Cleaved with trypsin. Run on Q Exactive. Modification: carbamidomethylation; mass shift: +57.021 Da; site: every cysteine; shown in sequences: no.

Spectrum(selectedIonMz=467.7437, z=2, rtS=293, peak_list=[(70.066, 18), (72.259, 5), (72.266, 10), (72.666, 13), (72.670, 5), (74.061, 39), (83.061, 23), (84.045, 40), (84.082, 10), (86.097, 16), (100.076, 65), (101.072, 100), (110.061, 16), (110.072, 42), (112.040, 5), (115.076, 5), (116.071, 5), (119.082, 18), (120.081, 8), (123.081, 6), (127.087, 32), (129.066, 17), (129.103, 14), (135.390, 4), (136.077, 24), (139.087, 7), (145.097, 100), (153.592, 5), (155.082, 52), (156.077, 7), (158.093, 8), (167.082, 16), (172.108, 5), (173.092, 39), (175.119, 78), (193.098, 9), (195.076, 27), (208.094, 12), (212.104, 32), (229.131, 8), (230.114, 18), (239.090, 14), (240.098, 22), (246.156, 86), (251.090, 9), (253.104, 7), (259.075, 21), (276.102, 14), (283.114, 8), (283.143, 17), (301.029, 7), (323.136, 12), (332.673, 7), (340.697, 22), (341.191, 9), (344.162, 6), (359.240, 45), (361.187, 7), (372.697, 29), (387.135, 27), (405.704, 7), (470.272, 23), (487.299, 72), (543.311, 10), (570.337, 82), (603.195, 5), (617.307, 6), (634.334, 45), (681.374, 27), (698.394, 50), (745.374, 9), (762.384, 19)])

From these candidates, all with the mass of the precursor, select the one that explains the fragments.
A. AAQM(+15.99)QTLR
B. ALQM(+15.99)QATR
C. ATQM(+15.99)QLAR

Answer: C, ATQM(+15.99)QLAR. Matched b and y fragment ions: 2 for A, 1 for B and 6 for C.

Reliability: near certain
Peak annotations:
m/z 74.06: imm T
m/z 84.05: imm Q-NH3
m/z 86.10: imm L/I
m/z 101.07: imm Q
m/z 145.10: a2
m/z 155.08: b2-H2O
m/z 158.09: y1-NH3
m/z 173.09: b2
m/z 175.12: y1
m/z 229.13: y2-NH3
m/z 246.16: y2
m/z 283.14: b3-H2O
m/z 359.24: y3
m/z 470.27: y4-NH3
m/z 487.30: y4
m/z 570.34: y5-CH4SO
m/z 617.31: y5-NH3
m/z 634.33: y5
m/z 698.39: y6-CH4SO